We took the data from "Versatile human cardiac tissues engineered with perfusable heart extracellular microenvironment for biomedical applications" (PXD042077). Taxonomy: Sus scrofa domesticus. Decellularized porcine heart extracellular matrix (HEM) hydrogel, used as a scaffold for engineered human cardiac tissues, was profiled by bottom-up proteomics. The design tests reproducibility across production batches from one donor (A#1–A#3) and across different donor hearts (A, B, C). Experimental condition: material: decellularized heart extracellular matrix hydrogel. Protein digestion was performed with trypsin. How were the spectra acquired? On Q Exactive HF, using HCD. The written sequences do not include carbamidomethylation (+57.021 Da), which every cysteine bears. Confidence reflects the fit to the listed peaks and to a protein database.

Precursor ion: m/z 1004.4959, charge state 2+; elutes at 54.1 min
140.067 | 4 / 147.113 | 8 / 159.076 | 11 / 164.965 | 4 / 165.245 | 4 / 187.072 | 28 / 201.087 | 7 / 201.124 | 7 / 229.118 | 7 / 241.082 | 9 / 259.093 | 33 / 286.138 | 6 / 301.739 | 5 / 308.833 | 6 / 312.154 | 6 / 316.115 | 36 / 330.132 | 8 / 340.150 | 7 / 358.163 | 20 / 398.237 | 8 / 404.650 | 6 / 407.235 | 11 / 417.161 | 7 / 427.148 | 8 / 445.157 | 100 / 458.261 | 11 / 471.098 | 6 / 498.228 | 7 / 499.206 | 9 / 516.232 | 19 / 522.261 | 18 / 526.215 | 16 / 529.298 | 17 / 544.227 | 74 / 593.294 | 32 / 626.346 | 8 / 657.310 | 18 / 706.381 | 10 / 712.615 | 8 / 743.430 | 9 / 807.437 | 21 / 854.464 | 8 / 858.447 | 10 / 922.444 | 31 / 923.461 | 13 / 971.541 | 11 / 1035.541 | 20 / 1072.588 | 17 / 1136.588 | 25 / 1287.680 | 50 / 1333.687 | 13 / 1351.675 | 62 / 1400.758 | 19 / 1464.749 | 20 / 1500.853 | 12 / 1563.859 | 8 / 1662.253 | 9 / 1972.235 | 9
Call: DAEEVISQTIDTIADM(+15.99)IK
Confidence: 99%
Elemental formula: C84H142N20O34S
Calculated mass: 2006.9718 Da
Error: +2.7 ppm
Bond coverage: 13 of 17
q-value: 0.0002
Protein match: Collagen alpha-1(VI) chain (LOC100623720, A0A8D1S3E5)
Observed mass: 2006.977 Da
Order taken from the database: D1-A2, S7-Q8, I10-D11, M16-I17
Fragment matches:
147.113 y1
159.076 a2
187.072 b2
201.087 internal-AE
201.124 internal-IS
229.118 internal-EV
241.082 internal-EE-H2O
259.093 internal-EE
316.115 b3
330.132 internal-AEE
340.150 internal-EEV-H2O
358.163 internal-EEV
407.235 y3
417.161 a4
427.148 b4-H2O
445.157 b4
458.261 y4-CH4SO
516.232 a5
522.261 y4
526.215 b5-H2O
529.298 y5-CH4SO
544.227 b5
593.294 y5
657.310 b6
706.381 y6
743.430 y7-CH4SO
807.437 y7
971.541 y9-CH4SO
1035.541 y9
1072.588 y10-CH4SO
1136.588 y10
1287.680 y12-CH4SO
1351.675 y12
1400.758 y13-CH4SO
1464.749 y13